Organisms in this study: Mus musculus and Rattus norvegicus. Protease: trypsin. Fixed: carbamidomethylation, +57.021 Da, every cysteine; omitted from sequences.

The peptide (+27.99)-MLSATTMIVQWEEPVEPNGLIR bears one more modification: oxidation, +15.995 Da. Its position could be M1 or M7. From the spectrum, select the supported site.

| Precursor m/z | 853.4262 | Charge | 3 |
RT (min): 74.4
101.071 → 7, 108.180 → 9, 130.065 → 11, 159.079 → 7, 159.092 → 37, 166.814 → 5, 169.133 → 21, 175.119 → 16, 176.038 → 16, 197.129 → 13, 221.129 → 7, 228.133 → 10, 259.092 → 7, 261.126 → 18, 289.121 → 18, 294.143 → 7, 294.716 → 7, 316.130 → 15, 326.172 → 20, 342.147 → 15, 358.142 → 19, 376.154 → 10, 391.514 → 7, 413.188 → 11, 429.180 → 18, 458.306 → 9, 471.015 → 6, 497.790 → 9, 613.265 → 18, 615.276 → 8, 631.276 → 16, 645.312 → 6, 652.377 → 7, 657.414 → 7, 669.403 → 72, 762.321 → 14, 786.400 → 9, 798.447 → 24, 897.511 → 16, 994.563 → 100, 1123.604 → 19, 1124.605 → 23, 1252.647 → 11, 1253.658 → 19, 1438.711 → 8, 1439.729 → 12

With the modification on M1 there is a fit to b1 at 176.038, b2 at 289.121 and b3 at 376.154; with it on M7 there is not. The position is M1, as in (+27.99)-M(+15.99)LSATTMIVQWEEPVEPNGLIR.

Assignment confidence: probable
Labelled peaks:
175.119 → y1
458.306 → y4
669.403 → y6
798.447 → y7
897.511 → y8
994.563 → y9
497.790 → y9^2+
1123.604 → y10
1252.647 → y11
1438.711 → y12
176.038 → b1
289.121 → b2
376.154 → b3
652.377 → y6-NH3
358.142 → b3-H2O
429.180 → b4-H2O
631.276 → b6-H2O
762.321 → b7-H2O
261.126 → a2
169.133 → PV-CO internal
197.129 → PV internal
228.133 → VQ internal
259.092 → EE internal
316.130 → WE internal
326.172 → EPV internal
101.071 → imm(Q)
159.092 → imm(W)
1124.605 → y10 M+1